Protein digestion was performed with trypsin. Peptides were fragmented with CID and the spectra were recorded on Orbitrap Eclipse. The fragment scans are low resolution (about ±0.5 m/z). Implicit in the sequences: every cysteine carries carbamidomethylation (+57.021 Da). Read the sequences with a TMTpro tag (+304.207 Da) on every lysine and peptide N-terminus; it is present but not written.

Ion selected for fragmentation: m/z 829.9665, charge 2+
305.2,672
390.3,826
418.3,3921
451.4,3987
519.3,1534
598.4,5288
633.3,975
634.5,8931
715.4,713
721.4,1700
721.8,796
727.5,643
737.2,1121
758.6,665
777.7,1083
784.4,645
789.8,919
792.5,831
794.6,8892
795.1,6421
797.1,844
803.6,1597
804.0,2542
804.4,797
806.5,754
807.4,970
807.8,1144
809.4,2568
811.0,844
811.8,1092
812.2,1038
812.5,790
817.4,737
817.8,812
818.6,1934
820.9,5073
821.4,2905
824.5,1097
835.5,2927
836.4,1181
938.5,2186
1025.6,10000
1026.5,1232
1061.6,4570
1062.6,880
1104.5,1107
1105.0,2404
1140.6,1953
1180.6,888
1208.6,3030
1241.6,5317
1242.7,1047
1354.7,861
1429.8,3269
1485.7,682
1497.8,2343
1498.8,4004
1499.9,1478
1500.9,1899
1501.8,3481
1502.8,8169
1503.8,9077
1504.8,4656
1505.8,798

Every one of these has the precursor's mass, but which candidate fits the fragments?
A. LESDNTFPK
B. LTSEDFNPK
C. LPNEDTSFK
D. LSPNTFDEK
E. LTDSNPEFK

E
Matches among the b and y ions: 6 for A, 7 for B, 7 for C, 5 for D and 15 for E.

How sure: very high, 99%
Labelled peaks: a1 = 390.3 | b1 = 418.3 | y1 = 451.4 | b2 = 519.3 | y2 = 598.4 | b3 = 634.5 | b4 = 721.4 | y3 = 727.5 | y4-H2O = 806.5 | y4-NH3 or a5 = 807.4 | b5-H2O = 817.4 | prec-H2O++ = 820.9 | y4 = 824.5 | b5 = 835.5 | b5 isotope = 836.4 | y5 = 938.5 | y6 = 1025.6 | y6 isotope = 1026.5 | b7 = 1061.6 | b7 isotope = 1062.6 | y7 = 1140.6 | a8 = 1180.6 | b8 = 1208.6 | y8 = 1241.6 | y8 isotope = 1242.7